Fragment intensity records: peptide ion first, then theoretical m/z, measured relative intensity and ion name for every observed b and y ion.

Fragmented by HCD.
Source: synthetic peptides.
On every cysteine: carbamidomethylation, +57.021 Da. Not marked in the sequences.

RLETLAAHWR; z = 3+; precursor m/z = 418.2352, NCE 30
175.119 ... 190 y1+;
249.632 ... 689 y3++;
270.192 ... 80 b2+;
285.151 ... 290 y4++;
307.187 ... 30 b5++;
320.669 ... 210 y5++;
342.706 ... 30 b6++;
361.198 ... 609 y2+;
377.211 ... 20 y6++;
399.235 ... 310 b3+;
446.754 ... 20 b8++;
498.257 ... 759 y3+;
500.283 ... 999 b4+;
569.294 ... 739 y4+;
613.367 ... 609 b5+;
640.331 ... 799 y5+;
684.404 ... 410 b6+;
753.415 ... 70 y6+;
755.441 ... 280 b7+;
854.463 ... 30 y7+

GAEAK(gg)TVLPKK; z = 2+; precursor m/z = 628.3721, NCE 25
129.066 ... 80 b2+;
147.113 ... 140 y1+;
258.108 ... 110 b3+;
275.208 ... 50 y2+;
329.146 ... 60 b4+;
372.261 ... 999 y3+;
464.303 ... 60 y7++;
485.345 ... 250 y4+;
499.821 ... 290 y8++;
564.343 ... 390 y9++;
571.283 ... 140 b5+;
584.413 ... 60 y5+;
599.861 ... 160 y10++;
672.331 ... 60 b6+;
685.461 ... 330 y6+;
771.400 ... 160 b7+;
884.484 ... 819 b8+;
927.599 ... 250 y7+;
981.536 ... 40 b9+;
998.636 ... 180 y8+;
1109.631 ... 100 b10+

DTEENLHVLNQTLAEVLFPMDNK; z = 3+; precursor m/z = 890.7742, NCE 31
147.113 ... 60 y1+;
217.082 ... 80 b2+;
261.156 ... 190 y2+;
346.124 ... 40 b3+;
376.183 ... 150 y3+;
475.167 ... 30 b4+;
507.223 ... 50 y4+;
526.256 ... 10 b9++;
583.278 ... 40 b10++;
589.210 ... 30 b5+;
604.276 ... 999 y5+;
647.307 ... 70 b11++;
697.831 ... 170 b12++;
702.294 ... 50 b6+;
751.344 ... 490 y6+;
754.373 ... 40 b13++;
789.892 ... 50 b14++;
839.353 ... 110 b7+;
854.413 ... 30 b15++;
864.428 ... 220 y7+;
938.421 ... 160 b8+;
963.497 ... 100 y8+;
1051.505 ... 190 b9+;
1092.539 ... 90 y9+;
1163.577 ... 120 y10+;
1165.548 ... 120 b10+;
1276.661 ... 40 y11+;
1293.607 ... 50 b11+;
1394.655 ... 40 b12+;
1507.739 ... 20 b13+;
1578.776 ... 10 b14+